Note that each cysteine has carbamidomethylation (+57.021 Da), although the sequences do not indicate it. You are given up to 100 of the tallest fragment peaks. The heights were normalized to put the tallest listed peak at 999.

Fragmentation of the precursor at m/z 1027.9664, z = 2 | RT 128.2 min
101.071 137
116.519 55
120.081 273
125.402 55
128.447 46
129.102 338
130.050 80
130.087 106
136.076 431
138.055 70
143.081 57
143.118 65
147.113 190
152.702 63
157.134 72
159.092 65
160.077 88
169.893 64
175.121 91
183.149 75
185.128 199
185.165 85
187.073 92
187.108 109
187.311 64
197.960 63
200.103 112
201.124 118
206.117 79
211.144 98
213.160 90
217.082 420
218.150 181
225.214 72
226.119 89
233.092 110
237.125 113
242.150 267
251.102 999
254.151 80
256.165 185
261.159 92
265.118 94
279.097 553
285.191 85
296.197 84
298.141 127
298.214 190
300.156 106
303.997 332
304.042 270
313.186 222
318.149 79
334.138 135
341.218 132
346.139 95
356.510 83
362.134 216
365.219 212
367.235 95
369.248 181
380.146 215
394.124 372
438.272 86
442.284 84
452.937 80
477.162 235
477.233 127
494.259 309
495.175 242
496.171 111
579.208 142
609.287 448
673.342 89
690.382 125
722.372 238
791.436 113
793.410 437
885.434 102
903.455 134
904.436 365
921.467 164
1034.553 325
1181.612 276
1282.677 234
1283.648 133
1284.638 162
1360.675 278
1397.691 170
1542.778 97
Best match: DYDTYDTFLQAIDEFAK
Certainty: confident
Not ruled out: none in contention
Modified residues: none
Explained intensity: 64%
Backbone bonds with an ion: 15 of 16
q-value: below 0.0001
Source protein: Uncharacterized protein (HCBAA847_2074, A0AAI8MPI0)
Organism: Helicobacter cinaedi
Identified fragments: 101.071 is Imm-Q, 120.081 is Imm-F, 129.102 is y1-H2O, 130.087 is y1-NH3, 136.076 is Imm-Y, 147.113 is y1, 157.134 is AI-CO internal, 185.128 is AI internal, 200.103 is QA internal, 201.124 is y2-NH3, 217.082 is DT internal, 218.150 is y2, 237.125 is TY-CO internal, 242.150 is LQ internal, 251.102 is a2, 261.159 is FL internal, 265.118 is TY internal, 279.097 is b2, 300.156 is AID internal, 313.186 is LQA internal, 362.134 is YDT-H2O internal, 365.219 is y3, 380.146 is YDT internal, 394.124 is b3, 477.162 is b4-H2O, 477.233 is y4-NH3, 494.259 is y4, 495.175 is b4, 609.287 is y5, 722.372 is y6, 793.410 is y7, 903.455 is y8-H2O, 904.436 is y8-NH3, 921.467 is y8, 1034.553 is y9, 1181.612 is y10, 1282.677 is y11, 1397.691 is y12

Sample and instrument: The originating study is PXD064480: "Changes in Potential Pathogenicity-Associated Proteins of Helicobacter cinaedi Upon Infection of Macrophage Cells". The sample derives from Helicobacter cinaedi CCUG 18818 = ATCC BAA-847. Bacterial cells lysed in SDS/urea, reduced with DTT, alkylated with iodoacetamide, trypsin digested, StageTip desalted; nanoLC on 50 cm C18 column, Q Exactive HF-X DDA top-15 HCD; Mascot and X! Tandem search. Sample conditions: strain: ATCC BAA-847. The proteins had been digested by trypsin.